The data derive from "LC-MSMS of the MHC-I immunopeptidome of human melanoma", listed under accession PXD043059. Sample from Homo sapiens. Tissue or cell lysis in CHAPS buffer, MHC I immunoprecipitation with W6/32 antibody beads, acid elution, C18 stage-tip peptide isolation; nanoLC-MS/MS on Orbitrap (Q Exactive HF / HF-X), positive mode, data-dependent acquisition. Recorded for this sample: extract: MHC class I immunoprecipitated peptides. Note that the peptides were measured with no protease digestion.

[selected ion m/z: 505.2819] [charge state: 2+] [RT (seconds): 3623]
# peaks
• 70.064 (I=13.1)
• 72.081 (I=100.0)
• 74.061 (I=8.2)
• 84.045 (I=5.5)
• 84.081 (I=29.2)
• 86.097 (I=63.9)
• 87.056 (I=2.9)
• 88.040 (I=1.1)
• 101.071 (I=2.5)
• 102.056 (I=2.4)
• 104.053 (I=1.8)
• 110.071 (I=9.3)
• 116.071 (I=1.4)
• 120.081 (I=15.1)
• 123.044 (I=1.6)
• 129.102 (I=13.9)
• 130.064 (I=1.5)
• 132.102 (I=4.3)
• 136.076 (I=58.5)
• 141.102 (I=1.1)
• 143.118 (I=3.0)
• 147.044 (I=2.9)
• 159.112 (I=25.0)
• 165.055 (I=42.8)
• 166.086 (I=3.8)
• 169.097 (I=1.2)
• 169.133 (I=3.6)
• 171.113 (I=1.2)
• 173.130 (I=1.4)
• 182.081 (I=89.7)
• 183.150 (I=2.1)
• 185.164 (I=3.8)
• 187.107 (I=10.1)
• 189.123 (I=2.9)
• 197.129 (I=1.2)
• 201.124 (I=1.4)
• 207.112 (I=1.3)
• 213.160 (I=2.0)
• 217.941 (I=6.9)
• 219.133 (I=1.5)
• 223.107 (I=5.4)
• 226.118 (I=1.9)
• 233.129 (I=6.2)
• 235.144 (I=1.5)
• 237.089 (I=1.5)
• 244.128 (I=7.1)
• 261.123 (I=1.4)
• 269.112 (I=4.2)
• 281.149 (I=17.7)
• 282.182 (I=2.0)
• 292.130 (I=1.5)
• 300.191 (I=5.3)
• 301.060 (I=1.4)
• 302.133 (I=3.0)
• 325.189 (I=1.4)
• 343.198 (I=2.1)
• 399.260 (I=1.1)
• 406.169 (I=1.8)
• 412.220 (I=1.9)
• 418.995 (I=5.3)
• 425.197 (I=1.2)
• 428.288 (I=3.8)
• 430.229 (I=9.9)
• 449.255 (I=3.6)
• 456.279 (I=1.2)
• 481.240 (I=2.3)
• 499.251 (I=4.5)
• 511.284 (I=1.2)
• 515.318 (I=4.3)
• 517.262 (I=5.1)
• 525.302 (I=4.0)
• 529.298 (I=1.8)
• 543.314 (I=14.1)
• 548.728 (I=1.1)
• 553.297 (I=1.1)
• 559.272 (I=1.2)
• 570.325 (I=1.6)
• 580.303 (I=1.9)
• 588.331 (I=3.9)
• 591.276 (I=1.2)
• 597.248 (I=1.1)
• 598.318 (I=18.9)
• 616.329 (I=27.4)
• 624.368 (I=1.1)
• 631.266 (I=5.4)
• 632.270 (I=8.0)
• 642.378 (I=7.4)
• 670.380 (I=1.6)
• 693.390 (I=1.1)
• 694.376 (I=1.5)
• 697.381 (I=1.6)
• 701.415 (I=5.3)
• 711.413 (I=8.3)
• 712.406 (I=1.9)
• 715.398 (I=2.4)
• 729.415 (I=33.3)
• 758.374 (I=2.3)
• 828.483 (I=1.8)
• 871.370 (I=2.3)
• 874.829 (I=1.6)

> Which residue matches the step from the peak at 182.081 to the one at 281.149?
The gap is 99.068, which matches valine (V), residue mass 99.068.

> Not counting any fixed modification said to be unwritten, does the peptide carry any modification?
None to report.

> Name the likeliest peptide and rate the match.
#1 SVDKSVIVY: 0.99

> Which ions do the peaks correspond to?
72.081: imm(V), 84.081: imm(K-NH3), 86.097: imm(L/I), 88.040: imm(D), 136.076: imm(Y), 159.112: a2, 169.097: b2-H2O, 182.081: y1, 185.164: int(VI-CO), 187.107: b2, 213.160: int(VI), 244.128: int(DK), 281.149: y2, 282.182: int(SVI-H2O), 300.191: int(SVI), 302.133: b3, 343.198: int(VDK), 399.260: int(SVIV), 412.220: b4-H2O, 428.288: int(KSVI), 430.229: b4, 499.251: b5-H2O, 517.262: b5, 588.331: a6, 598.318: b6-H2O, 616.329: b6, 701.415: a7, 729.415: b7, 828.483: b8

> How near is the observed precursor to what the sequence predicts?
Taking 505.2819 as the calculated m/z, the error equals +0.1 ppm.

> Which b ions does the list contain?
b2, b3, b4, b5, b6, b7 and b8.